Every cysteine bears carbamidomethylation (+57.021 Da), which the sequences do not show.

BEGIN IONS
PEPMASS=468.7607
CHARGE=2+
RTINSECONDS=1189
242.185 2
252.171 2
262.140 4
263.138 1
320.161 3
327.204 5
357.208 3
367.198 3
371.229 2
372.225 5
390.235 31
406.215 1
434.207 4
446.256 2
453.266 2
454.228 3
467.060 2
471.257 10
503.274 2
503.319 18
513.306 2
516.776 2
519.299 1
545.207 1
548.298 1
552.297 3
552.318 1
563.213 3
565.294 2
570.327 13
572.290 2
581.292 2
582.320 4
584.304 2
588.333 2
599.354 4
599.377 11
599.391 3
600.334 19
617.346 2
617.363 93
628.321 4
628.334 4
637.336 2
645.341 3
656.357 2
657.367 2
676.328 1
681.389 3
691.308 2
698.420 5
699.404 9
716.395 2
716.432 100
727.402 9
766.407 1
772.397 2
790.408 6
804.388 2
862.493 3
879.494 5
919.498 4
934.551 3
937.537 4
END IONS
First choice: GYVNIKDK [confident]
Mods: none; Formula: C42H69N11O13; Calculated mass: 935.5076 Da; Mass error: -0.8 ppm; Intensity explained: 72%; Bond coverage: 7 of 7; Measured neutral mass: 935.507 Da
Fragment annotation: 242.185 [int. IK]; 262.140 [y_2]; 263.138 [int. YV]; 320.161 [b_3]; 327.204 [int. VNI]; 372.225 [y_3-H2O]; 390.235 [y_3]; 434.207 [b_4]; 471.257 [int. NIKD]; 503.319 [y_4]; 599.354 [y_5-H2O]; 600.334 [y_5-NH3]; 617.363 [y_5]; 657.367 [b_6-H2O]; 698.420 [y_6-H2O]; 699.404 [y_6-NH3]; 716.432 [y_6]; 772.397 [b_7-H2O]; 790.408 [b_7]; 879.494 [y_7]

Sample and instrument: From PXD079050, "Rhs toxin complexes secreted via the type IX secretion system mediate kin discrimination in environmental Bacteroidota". The sample material stems from Chryseobacterium nematophagum. Sample details: material: culture supernatant (secreted proteins); time: overnight culture; extract: TCA precipitation. Peptides were generated by digestion with trypsin. Instrument of acquisition: timsTOF HT.